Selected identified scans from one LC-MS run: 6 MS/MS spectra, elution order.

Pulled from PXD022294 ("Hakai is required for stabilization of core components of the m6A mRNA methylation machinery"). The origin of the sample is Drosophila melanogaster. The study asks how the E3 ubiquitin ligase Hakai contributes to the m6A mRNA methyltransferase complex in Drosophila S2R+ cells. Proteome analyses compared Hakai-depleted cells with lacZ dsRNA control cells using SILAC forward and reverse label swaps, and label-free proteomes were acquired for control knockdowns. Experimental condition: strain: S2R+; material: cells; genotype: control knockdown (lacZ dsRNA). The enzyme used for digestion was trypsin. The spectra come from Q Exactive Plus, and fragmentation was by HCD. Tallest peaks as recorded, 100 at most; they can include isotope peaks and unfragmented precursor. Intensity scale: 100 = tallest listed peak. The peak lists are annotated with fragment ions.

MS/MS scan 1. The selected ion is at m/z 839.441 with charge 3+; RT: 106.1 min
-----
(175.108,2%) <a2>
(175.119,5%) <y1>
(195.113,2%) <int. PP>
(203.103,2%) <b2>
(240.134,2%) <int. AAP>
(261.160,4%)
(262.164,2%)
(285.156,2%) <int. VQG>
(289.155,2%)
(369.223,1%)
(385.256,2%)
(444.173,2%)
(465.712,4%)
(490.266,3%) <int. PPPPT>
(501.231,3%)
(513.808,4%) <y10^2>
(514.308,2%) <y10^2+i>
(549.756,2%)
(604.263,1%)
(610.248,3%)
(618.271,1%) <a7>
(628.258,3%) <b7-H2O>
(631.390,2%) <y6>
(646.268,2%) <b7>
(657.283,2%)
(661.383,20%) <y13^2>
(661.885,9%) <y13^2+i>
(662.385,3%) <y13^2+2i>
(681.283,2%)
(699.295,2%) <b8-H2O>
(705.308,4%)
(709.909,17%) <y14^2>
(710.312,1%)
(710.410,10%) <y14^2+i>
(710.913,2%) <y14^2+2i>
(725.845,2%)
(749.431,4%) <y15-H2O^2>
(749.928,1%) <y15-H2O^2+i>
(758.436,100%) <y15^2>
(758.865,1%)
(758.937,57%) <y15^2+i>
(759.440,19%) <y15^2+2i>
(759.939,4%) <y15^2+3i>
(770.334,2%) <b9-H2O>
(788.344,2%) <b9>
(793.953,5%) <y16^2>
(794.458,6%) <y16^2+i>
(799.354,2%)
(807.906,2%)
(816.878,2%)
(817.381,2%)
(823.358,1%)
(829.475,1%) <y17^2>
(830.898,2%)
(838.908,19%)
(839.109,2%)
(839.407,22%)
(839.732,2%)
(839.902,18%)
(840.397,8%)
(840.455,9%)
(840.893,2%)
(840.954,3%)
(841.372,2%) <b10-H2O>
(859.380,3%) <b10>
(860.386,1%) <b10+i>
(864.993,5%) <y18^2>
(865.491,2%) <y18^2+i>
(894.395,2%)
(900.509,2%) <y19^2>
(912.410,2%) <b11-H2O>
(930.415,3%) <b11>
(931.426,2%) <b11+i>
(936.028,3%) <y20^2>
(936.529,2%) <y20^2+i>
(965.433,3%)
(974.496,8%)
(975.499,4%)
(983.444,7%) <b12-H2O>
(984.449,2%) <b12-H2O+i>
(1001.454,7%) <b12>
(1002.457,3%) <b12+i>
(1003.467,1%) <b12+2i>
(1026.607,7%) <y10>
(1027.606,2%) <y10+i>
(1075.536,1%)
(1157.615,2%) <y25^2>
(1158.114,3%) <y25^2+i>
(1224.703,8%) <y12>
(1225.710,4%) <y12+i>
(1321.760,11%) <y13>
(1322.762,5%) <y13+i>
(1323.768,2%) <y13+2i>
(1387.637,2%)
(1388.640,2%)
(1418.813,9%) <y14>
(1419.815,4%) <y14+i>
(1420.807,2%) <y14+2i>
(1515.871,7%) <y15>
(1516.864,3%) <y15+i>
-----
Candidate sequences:
1. TTN[+0.9840]GDGVAAAAAPPPPTPAVQGSALKR (good, 90%)
Intensity explained: 73%
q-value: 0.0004
Observed mass: 2515.301 Da

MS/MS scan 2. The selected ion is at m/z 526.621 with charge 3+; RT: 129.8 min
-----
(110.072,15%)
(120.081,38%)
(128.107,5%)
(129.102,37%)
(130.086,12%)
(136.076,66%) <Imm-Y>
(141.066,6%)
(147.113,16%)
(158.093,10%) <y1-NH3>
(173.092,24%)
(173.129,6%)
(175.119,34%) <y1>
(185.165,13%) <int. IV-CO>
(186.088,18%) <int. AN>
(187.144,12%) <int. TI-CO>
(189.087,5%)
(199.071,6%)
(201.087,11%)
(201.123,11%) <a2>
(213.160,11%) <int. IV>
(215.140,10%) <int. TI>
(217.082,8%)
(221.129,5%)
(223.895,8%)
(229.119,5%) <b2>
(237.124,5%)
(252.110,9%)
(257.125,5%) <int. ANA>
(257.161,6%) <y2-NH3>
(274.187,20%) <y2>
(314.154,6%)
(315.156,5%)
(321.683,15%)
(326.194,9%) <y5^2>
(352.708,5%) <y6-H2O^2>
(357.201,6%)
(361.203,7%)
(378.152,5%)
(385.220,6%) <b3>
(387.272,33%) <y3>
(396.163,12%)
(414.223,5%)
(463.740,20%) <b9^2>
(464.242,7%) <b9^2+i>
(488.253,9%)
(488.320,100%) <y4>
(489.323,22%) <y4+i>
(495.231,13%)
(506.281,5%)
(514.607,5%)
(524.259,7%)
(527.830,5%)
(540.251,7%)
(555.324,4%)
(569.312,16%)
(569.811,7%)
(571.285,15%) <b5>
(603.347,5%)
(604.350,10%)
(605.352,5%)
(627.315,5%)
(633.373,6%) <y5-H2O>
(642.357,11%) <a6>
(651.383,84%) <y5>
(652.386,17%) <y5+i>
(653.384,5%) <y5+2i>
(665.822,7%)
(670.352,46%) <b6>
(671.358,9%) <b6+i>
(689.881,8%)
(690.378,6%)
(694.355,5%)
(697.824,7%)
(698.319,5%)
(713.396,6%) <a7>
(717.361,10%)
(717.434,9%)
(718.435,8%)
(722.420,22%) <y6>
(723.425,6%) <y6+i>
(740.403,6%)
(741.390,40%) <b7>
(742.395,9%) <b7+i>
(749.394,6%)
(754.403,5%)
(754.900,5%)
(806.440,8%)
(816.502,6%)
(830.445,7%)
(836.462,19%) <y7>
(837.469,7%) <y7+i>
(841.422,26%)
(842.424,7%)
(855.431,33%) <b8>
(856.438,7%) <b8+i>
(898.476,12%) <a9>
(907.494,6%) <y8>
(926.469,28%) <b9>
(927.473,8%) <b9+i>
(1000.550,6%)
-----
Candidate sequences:
1. DLREGVANAYTIVR picked at isotope +1 (firm, 99%)
Intensity explained: 61%
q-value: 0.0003
Observed mass: 1576.841 Da (M+1 peak)

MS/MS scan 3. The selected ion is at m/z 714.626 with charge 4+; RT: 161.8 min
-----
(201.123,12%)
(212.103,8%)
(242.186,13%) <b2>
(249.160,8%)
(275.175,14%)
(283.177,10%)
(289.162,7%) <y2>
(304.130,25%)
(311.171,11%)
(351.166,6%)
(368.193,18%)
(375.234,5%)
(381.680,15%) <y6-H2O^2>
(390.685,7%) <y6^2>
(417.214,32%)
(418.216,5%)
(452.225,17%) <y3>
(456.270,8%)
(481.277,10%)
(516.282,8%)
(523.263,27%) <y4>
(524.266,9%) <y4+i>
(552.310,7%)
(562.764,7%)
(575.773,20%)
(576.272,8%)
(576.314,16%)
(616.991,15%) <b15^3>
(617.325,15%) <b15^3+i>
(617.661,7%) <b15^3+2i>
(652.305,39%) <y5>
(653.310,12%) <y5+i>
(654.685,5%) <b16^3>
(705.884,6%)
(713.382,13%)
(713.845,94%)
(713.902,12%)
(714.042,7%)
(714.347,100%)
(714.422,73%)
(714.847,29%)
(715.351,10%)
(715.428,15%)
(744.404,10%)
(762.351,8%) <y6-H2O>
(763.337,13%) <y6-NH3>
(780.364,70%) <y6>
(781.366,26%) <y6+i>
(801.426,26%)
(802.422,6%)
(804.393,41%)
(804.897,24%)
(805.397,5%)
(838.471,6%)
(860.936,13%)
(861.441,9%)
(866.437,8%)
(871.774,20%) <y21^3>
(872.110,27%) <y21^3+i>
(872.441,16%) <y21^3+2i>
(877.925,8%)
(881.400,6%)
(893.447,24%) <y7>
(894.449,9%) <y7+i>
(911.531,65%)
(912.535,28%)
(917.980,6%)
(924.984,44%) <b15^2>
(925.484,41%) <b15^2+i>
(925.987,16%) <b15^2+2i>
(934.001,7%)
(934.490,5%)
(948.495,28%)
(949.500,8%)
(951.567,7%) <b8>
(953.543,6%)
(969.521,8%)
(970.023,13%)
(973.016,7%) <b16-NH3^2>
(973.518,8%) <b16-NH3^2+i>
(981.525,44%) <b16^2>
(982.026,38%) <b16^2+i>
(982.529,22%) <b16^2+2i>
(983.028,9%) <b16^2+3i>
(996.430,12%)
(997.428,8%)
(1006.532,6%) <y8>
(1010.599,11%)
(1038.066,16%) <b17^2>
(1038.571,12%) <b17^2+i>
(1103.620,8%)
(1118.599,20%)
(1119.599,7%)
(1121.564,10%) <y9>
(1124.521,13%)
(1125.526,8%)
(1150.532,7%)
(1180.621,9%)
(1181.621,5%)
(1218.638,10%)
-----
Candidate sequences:
1. LKPVREEVKPENWQDLIQEAYNR picked at isotope +1 (firm, 99%)
Intensity explained: 39%
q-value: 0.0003
Observed mass: 2854.475 Da (M+1 peak)

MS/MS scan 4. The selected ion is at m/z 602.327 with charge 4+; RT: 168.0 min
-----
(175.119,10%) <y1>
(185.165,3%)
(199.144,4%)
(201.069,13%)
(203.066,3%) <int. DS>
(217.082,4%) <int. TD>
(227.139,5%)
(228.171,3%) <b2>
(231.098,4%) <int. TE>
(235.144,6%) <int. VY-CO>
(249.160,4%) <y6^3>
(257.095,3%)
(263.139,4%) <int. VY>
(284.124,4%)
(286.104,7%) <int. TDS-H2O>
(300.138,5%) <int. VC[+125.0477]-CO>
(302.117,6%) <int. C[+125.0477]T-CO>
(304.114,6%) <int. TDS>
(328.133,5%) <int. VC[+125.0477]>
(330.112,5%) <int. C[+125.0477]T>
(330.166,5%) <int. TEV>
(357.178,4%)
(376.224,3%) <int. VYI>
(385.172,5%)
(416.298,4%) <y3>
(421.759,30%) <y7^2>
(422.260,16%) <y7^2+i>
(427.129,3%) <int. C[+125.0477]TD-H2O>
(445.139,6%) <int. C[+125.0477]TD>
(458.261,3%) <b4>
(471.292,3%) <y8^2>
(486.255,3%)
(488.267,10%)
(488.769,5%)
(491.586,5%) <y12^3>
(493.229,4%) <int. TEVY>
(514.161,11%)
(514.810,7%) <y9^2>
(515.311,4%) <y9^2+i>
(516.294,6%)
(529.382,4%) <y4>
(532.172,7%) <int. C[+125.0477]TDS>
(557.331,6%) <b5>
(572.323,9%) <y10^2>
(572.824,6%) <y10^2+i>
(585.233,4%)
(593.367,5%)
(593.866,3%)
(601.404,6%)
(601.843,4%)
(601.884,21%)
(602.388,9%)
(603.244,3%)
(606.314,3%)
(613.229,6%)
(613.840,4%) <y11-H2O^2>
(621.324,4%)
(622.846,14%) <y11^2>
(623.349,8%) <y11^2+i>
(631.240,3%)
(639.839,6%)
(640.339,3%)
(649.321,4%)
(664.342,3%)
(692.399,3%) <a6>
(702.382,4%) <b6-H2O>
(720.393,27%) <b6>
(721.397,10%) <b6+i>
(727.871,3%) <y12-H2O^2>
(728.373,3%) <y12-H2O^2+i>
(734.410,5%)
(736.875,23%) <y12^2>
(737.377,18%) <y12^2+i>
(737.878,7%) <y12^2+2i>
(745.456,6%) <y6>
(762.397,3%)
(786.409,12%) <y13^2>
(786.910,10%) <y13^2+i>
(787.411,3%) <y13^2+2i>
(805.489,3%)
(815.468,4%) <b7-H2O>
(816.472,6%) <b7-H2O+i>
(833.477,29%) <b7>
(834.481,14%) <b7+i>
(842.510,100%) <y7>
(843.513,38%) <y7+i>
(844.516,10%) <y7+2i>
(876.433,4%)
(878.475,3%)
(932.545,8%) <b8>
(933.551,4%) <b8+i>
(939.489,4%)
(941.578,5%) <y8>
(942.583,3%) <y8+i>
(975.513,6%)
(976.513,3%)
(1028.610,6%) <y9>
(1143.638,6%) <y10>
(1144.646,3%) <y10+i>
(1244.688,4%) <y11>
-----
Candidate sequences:
1. VKTEVYIVC[+125.0477]TDSVPSEILKR picked at isotope +2 (firm, 99%)
Intensity explained: 75%
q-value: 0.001
Observed mass: 2405.279 Da (M+2 peak)

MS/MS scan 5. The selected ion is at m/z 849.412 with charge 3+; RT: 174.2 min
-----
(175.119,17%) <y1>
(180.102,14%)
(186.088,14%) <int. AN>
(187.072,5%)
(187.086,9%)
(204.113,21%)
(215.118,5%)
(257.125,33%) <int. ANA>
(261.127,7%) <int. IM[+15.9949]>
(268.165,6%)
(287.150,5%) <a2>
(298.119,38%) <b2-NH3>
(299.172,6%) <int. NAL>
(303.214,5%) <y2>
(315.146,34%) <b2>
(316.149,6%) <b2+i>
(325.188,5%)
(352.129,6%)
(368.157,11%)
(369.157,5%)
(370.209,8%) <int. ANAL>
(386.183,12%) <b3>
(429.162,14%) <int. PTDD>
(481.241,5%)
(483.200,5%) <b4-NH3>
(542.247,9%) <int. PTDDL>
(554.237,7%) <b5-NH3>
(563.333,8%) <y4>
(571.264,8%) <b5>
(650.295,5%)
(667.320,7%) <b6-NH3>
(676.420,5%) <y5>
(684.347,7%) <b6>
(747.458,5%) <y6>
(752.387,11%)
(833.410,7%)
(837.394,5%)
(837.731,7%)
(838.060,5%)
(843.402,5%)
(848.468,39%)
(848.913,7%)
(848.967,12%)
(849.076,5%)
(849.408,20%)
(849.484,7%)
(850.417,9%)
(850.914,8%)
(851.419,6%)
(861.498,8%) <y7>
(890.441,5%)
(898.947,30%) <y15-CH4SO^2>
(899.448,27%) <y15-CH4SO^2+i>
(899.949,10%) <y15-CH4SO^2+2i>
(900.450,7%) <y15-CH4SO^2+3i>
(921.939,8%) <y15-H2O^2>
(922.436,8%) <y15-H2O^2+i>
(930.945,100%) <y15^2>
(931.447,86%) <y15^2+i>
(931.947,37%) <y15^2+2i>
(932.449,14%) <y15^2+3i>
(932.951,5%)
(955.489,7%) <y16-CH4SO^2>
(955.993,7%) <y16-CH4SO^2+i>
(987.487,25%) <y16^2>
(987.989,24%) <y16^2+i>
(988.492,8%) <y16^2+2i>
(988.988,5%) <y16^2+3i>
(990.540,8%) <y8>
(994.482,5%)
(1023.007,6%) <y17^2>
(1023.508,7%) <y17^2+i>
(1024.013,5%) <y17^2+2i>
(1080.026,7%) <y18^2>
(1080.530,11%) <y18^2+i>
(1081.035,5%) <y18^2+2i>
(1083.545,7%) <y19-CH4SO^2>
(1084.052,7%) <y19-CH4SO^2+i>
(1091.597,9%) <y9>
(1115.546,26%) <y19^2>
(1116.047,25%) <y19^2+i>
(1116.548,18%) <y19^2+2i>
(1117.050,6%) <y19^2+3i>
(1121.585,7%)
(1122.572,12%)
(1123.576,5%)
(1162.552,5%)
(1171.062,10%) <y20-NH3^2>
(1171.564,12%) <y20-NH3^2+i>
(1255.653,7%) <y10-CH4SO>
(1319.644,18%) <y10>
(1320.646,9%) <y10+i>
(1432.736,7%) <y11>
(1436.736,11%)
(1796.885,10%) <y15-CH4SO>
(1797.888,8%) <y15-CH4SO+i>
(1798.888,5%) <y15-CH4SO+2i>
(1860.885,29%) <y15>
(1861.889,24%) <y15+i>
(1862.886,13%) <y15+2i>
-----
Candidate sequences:
1. WQANALPTDDLC[+125.0477]TENAIM[+15.9949]LKR picked at isotope +2 (firm, 99%)
Intensity explained: 76%
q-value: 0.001
Observed mass: 2545.214 Da (M+2 peak)

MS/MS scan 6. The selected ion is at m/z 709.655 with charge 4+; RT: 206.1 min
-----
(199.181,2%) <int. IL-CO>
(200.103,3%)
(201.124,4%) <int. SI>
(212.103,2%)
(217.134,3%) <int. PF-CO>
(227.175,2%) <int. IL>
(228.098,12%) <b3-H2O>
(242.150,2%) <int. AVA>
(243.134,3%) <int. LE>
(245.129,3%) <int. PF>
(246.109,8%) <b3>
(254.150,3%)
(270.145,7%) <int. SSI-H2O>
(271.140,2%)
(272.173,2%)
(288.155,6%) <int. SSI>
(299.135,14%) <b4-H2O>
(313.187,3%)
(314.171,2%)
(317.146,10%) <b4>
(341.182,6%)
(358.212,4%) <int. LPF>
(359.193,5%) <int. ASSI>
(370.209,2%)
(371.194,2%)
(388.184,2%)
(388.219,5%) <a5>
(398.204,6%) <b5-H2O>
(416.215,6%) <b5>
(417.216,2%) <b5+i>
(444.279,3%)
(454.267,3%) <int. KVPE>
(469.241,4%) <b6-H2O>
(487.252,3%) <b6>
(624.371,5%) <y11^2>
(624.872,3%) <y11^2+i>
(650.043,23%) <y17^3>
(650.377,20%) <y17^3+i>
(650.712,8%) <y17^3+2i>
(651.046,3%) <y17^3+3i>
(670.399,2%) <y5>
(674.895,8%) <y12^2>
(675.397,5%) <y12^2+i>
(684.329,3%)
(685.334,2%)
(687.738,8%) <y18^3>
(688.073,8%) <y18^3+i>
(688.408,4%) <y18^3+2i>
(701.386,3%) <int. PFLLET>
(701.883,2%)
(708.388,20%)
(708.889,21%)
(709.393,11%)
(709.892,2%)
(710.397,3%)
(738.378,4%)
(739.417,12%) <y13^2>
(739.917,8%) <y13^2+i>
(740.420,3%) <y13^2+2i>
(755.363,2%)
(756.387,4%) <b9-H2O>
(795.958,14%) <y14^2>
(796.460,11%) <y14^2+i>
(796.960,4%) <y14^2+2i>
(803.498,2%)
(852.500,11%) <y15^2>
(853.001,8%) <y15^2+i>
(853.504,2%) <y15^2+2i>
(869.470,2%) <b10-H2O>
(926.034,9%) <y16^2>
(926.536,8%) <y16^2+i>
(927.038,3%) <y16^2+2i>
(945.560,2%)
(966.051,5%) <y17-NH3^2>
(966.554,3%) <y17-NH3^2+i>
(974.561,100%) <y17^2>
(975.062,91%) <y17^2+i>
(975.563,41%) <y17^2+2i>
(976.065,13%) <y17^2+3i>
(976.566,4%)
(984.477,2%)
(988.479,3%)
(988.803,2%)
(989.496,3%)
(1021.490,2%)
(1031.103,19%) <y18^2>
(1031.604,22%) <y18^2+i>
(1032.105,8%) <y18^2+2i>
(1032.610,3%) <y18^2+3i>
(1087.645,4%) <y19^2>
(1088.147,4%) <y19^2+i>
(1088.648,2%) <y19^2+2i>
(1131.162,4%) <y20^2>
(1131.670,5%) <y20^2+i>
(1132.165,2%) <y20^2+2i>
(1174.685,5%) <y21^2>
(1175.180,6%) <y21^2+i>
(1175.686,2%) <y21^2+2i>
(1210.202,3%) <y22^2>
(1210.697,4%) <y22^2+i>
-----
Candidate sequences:
1. SGTAVASSILPFLLETGVGHKVPEIRR picked at isotope +1 (firm, 99%)
Intensity explained: 84%
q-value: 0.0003
Observed mass: 2834.591 Da (M+1 peak)